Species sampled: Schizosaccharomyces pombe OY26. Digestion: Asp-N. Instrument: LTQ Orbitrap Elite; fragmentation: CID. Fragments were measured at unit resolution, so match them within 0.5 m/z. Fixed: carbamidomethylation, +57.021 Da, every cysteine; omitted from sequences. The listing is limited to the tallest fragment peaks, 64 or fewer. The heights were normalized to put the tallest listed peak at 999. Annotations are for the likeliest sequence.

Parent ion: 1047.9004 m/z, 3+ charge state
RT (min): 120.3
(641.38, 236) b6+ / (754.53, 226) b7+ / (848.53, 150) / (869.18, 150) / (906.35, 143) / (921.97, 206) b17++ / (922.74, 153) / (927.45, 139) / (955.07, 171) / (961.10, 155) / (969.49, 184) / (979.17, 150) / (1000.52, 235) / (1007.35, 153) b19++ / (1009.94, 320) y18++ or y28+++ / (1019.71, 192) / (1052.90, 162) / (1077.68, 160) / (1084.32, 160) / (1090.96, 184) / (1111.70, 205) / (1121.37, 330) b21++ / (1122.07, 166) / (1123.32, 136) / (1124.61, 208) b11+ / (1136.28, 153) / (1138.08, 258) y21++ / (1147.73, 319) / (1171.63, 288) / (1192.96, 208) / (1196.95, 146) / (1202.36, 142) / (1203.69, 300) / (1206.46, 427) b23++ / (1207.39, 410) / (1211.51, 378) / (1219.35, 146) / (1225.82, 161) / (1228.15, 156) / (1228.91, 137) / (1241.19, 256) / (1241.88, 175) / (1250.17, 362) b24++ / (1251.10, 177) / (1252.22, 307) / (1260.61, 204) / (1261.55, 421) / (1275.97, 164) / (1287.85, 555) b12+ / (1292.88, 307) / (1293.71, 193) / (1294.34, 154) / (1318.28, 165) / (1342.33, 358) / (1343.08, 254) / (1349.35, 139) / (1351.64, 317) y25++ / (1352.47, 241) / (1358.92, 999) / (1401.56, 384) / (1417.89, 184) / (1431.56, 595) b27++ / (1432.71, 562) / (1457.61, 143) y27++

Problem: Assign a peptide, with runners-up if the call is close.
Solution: DLIVEAINKAGYEGKIKIGLDVASSEFYV, 0.99

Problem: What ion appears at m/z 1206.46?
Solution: The ion observed at m/z 1206.46 is b23++. It represents the first 23 residues (DLIVEAINKAGYEGKIKIGLDVA), charge 2+.

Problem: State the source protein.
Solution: Enolase 1-1 (eno101, P40370), residues 226 to 254.

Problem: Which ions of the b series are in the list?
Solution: b6, b7, b11, b12, b17, b19, b21, b23, b24 and b27.

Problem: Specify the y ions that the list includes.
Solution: y21, y25 and y27.